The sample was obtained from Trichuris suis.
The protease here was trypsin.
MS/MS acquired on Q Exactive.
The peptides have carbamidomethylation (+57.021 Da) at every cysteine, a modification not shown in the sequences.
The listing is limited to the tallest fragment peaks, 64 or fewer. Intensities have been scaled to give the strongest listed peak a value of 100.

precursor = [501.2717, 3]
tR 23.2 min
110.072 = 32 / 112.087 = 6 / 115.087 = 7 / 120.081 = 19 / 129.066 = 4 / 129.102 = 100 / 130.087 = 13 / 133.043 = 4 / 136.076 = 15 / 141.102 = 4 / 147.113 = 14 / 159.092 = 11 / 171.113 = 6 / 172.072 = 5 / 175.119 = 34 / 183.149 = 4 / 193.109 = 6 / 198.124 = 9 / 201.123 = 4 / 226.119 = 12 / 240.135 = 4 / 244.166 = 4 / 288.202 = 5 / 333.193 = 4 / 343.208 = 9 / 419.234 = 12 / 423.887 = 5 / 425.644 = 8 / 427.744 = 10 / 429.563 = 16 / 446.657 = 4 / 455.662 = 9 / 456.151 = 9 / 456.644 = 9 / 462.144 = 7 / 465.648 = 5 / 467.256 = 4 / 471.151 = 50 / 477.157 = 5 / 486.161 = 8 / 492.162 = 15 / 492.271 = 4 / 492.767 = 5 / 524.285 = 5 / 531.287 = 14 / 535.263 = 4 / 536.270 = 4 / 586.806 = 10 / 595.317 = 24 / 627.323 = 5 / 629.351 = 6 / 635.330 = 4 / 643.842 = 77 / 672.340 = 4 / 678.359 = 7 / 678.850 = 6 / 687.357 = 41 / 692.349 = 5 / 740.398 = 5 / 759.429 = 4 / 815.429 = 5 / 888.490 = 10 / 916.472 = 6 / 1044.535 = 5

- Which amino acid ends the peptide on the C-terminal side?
  It is arginine (R).

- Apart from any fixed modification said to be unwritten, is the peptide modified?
  Negative.

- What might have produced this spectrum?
  KSPQQTWFRPAR 99%

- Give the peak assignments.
  y10++	643.842
y11++	687.357
y1+	175.119
y9++	595.317
Imm-F	120.081
y10+++	429.563
y8++	531.287
Imm-W	159.092
y9-NH3++	586.806
b2-H2O+	198.124
y3+	343.208
y11-H2O++	678.359
y11-NH3++	678.850
Imm-R-NH3	112.087
y7-NH3+	916.472
y5-NH3+	629.351
y6-NH3+	815.429
y8-NH3+	1044.535
y10-NH3++	635.330
y7++	467.256